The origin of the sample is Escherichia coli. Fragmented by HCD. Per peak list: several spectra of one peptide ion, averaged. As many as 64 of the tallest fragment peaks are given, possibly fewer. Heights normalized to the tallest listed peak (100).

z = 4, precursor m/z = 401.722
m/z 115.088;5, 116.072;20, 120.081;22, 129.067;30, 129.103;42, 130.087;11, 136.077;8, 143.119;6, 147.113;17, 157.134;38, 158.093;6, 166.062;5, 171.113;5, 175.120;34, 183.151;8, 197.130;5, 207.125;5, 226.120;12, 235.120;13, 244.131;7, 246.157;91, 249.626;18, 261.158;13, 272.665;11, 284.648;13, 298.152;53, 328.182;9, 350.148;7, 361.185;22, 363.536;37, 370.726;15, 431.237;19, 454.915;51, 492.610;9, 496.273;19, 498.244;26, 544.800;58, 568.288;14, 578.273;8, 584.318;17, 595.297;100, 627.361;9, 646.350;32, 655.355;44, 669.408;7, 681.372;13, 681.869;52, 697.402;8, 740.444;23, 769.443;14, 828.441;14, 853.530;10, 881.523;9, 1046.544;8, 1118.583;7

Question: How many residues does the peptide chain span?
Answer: It contains 15 residues.

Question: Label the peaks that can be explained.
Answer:
129.067,b2
143.119,GL-28 internal
158.093,y1-17
171.113,GL internal
175.120,y1
207.125,PH-28 internal
235.120,PH internal
246.157,y2
249.626,y4^2
298.152,y5^2
350.148,PHD internal
361.185,y3
431.237,y11^3
454.915,y12^3
492.610,y13^3
498.244,y4
578.273,y5-17
595.297,y5
646.350,y11^2
681.869,y12^2

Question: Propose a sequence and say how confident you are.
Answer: GAIAGLREQIPHDAR
Conf.: 99%
Alternative assignments: -